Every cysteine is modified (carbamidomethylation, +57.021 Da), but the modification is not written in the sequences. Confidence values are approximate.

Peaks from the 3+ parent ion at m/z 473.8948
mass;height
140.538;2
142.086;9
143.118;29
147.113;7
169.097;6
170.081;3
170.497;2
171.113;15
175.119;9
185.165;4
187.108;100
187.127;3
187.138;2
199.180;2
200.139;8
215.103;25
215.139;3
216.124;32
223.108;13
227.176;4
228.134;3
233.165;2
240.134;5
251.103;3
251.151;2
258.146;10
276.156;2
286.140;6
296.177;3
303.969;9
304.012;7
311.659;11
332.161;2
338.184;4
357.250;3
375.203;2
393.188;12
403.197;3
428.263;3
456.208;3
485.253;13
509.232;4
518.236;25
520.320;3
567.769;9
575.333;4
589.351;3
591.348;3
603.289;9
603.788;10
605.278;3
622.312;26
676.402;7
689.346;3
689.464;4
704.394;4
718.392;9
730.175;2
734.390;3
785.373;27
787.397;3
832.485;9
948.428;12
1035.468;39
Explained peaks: 175.119 is y1+ +R | 338.184 is y2+ +Y | 485.253 is y3+ +F | 622.312 is y4+ +H | 311.659 is y4++ | 785.373 is y5+ +Y | 393.188 is y5++ | 948.428 is y6+ +Y | 1035.468 is y7+ +S | 518.236 is y7++ | 567.769 is y8++ +V | 603.289 is y9++ +A | 215.103 is b2+ +DV | 286.140 is b3+ +A | 605.278 is y4-NH3+ | 509.232 is y7-H2O++ | 187.108 is a2+ | 258.146 is a3+ | 143.118 is VA-CO internal | 171.113 is VA internal | 223.108 is SY-CO internal | 251.103 is SY internal | 603.788 is y9++ M+1
Shortlist:
  DVAVSYYHFYR - 99%
Molecular formula: C68H90N16O18 | Mass error: +0.5 ppm | Matched intensity: 68% | Backbone bonds with an ion: 9 of 10 | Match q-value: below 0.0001 | From protein: Sulfotransferase 1A1 (SULT1A1, P50227) | Taxon: Bos taurus | Neutral mass: 1418.663 Da | Residues whose order the peaks leave open: D1-V2

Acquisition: The sample was taken from Bos taurus. Sample conditions: material: hypothalamic arcuate nucleus. Proteolytic enzyme: trypsin. Spectra were acquired by HCD fragmentation; the instrument was Q Exactive HF.